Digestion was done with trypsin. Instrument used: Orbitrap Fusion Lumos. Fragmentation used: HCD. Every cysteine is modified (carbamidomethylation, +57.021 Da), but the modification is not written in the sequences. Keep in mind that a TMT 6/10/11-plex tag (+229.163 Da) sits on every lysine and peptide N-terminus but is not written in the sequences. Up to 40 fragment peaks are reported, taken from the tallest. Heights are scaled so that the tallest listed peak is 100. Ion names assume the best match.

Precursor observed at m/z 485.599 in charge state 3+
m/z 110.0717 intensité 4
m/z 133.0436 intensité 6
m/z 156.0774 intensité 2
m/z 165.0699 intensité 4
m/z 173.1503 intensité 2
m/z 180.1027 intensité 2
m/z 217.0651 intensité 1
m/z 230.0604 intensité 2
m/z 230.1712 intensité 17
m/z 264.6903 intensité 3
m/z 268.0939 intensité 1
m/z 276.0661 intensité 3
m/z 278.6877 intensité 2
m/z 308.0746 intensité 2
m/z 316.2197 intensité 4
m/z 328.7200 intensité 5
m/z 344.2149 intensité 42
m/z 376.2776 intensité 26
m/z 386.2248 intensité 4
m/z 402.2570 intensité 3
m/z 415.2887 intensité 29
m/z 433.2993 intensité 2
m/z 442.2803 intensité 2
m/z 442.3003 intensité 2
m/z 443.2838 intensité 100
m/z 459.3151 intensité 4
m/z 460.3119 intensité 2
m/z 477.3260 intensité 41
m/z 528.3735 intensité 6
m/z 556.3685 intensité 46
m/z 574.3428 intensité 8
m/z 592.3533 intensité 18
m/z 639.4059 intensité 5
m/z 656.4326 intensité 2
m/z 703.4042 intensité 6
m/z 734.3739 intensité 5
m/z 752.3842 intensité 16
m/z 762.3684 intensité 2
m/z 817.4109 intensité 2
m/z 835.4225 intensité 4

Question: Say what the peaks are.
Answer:
  376.28 y(1)
  477.33 y(2)
  592.35 y(3)
  752.38 y(4)
  344.21 b(1)
  443.28 b(2)
  556.37 b(3)
  703.40 b(4)
  459.32 y(2)-H2O
  574.34 y(3)-H2O
  734.37 y(4)-H2O
  835.42 y(5)-CH4SO
  639.41 b(4)-CH4SO
  316.22 a(1)
  415.29 a(2)
  528.37 a(3)
  276.07 int CD
  308.07 int M[Oxidation]C
  133.04 immonium C(cam)
  230.17 cleaved tag

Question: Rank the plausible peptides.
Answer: NVIM[Oxidation]CDTK
Probability correct: 0.99

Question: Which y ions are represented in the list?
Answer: y1, y2, y3 and y4.